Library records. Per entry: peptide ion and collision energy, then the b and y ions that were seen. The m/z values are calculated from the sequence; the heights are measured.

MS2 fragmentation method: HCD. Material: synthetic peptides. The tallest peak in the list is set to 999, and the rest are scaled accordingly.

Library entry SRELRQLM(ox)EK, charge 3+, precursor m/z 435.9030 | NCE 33
147.11 999 y_1
212.10 69 y_3^2+
244.14 100 b_2
276.16 109 y_2
321.69 290 b_5^2+
373.18 315 b_3
385.72 471 b_6^2+
442.26 593 b_7^2+
467.26 210 y_7^2+
486.27 113 b_4
515.78 434 b_8^2+
531.78 100 y_8^2+
580.30 163 b_9^2+
642.37 128 b_5
770.43 82 b_6

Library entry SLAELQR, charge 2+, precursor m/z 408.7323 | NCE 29
175.12 71 y_1
201.12 230 b_2
272.16 28 b_3
273.16 2 y_4^2+
303.18 37 y_2
365.22 2 y_6^2+
401.20 4 b_4
416.26 174 y_3
545.30 205 y_4
616.34 999 y_5
729.43 17 y_6

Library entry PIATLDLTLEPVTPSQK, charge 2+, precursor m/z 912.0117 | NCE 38
147.11 30 y_1
211.14 511 b_2
275.17 92 y_2
282.18 393 b_3
362.20 147 y_3
383.23 188 b_4
459.26 999 y_4
560.30 291 y_5
611.34 195 b_6
659.37 23 y_6
724.42 27 b_7
756.43 598 y_7
825.47 21 b_8
885.47 85 y_8
998.55 56 y_9
1067.60 13 b_10
1099.60 70 y_10
1212.68 33 y_11
1327.71 41 y_12
1440.79 11 y_13
1541.84 8 y_14
1612.88 6 y_15

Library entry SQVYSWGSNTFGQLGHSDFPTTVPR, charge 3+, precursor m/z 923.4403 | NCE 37
175.12 65 y_1
216.10 999 b_2
272.17 230 y_2
287.17 8 y_5^2+
315.17 240 b_3
371.24 50 y_3
472.29 34 y_4
478.23 16 b_4
565.26 17 b_5
573.34 27 y_5
578.79 37 y_10^2+
607.30 9 y_11^2+
663.84 9 y_12^2+
670.39 229 y_6
756.38 41 y_14^2+
817.46 379 y_7
829.92 22 y_15^2+
880.44 20 y_16^2+
932.48 58 y_8
937.46 9 y_17^2+
980.98 10 y_18^2+
1009.49 31 y_19^2+
1019.52 159 y_9
1146.05 12 y_21^2+
1156.57 90 y_10
1213.60 238 y_11
1227.58 8 y_22^2+
1326.68 95 y_12
1454.74 27 y_13
1511.76 94 y_14
1658.83 30 y_15
1759.88 8 y_16

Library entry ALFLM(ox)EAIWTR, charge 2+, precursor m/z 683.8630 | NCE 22
175.12 82 y_1
185.13 144 b_2
276.17 183 y_2
332.20 294 b_3
445.28 89 b_4
461.73 77 y_7^2+
462.25 470 y_3
518.27 202 y_8^2+
575.33 219 y_4
591.80 999 y_9^2+
592.32 261 b_5
646.37 181 y_5
648.34 73 y_10^2+
721.36 88 b_6
775.41 292 y_6
792.40 193 b_7
905.48 219 b_8
922.45 458 y_7
1035.53 318 y_8
1091.56 98 b_9
1182.60 237 y_9
1192.61 19 b_10

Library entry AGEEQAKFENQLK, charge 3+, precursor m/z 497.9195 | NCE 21
129.07 134 b_2
147.11 9 y_1
258.11 46 b_3
260.20 6 y_2
357.67 15 b_7^2+
387.15 24 b_4
389.71 18 y_6^2+
453.76 39 y_7^2+
489.27 75 y_8^2+
495.73 7 b_9^2+
502.30 41 y_4
515.21 15 b_5
553.30 80 y_9^2+
586.25 20 b_6
617.82 301 y_10^2+
631.34 35 y_5
682.35 548 y_11^2+
710.86 999 y_12^2+
778.41 55 y_6
977.54 6 y_8

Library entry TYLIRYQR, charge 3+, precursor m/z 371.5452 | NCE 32
175.12 234 y_1
265.12 37 b_2
303.18 30 y_2
311.67 35 y_4^2+
368.22 242 y_5^2+
424.76 999 y_6^2+
466.24 146 y_3
506.29 432 y_7^2+
622.34 8 y_4
735.43 5 y_5
810.45 9 b_6

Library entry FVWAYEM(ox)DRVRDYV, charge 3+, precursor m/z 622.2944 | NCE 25
118.09 14 y_1
247.14 137 b_2
433.22 29 b_3
504.26 23 b_4
599.78 23 y_9^2+
681.31 153 y_10^2+
716.83 233 y_11^2+
807.45 9 y_6
809.87 999 y_12^2+
859.40 59 y_13^2+

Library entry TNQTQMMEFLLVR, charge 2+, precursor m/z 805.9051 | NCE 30
175.12 294 y_1
216.10 317 b_2
274.19 147 y_2
344.16 247 b_3
387.27 267 y_3
445.20 109 b_4
500.36 160 y_4
647.42 298 y_5
704.30 25 b_6
776.47 408 y_6
907.51 824 y_7
1038.55 999 y_8
1166.61 702 y_9
1267.65 867 y_10
1395.71 154 y_11

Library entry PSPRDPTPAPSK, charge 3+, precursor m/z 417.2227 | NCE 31
147.11 211 y_1
185.09 304 b_2
234.14 159 y_2
250.15 189 y_5^2+
277.14 500 b_5^2+
331.20 704 y_3
376.19 233 b_7^2+
402.23 116 y_4
460.24 207 b_9^2+
499.29 548 y_5
533.29 999 y_10^2+
553.27 134 b_5
576.80 673 y_11^2+
697.39 143 y_7

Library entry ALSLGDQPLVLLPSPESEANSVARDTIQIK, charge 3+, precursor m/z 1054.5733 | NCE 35
147.11 535 y_1
185.13 854 b_2
260.20 376 y_2
272.16 804 b_3
388.26 219 y_3
685.35 242 b_7
717.41 139 y_6
879.46 999 y_16^2+
922.97 244 y_17^2+
944.55 168 y_8
971.50 969 y_18^2+
1028.04 331 y_19^2+
1130.65 185 y_10
1244.70 258 y_11
1315.73 328 y_12
1444.78 143 y_13
1445.78 121 y_27^2+
1531.81 218 y_14
1757.90 332 y_16
1941.99 898 y_18

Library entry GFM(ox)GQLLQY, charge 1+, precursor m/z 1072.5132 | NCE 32
182.08 32 y_1
205.10 259 b_2
310.14 211 y_2
352.13 999 b_3
409.15 311 b_4
423.22 60 y_3
537.21 666 b_5
650.30 819 b_6
763.38 227 b_7
891.44 22 b_8

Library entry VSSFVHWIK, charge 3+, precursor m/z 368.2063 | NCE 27
147.11 701 y_1
187.11 201 b_2
260.20 222 y_2
292.17 175 y_4^2+
341.71 212 y_5^2+
415.24 643 y_6^2+
421.21 48 b_4
422.21 11 b_7^2+
446.28 700 y_3
458.76 637 y_7^2+
502.27 678 y_8^2+
520.28 3 b_5
583.34 999 y_4
682.40 708 y_5
829.47 410 y_6
916.50 61 y_7